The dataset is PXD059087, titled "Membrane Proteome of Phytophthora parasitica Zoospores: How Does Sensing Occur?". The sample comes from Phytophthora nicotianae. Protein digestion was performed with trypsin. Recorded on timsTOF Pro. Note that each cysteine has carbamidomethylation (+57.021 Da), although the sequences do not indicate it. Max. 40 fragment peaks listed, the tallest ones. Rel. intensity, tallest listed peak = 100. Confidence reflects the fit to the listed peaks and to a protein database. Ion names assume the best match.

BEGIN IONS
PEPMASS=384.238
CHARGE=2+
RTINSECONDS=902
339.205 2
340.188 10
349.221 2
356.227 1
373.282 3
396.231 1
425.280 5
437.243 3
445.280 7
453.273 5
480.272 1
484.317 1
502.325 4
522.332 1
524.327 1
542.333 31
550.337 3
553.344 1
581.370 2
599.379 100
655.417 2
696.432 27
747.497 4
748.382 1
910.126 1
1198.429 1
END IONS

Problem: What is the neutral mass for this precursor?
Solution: 766.461 Da; that is (m/z − 1.00728) times 2.

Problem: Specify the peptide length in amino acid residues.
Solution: A total of 7 residues.

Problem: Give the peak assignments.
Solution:
373.282: y3 +LLK
502.325: y4 +E
599.379: y5 +P
696.432: y6 +P
484.317: y4-H2O
581.370: y5-H2O
340.188: PEL internal
437.243: PPEL internal
453.273: PELL internal

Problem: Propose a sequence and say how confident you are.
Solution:
* APPELLK, probability 98%

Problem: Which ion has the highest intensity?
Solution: The peak at m/z 599.379 belongs to y5, i.e. the last 5 residues (PELLK), charge 1+.

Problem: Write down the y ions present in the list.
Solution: y3, y4, y5 and y6.

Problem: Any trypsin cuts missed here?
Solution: No missed sites.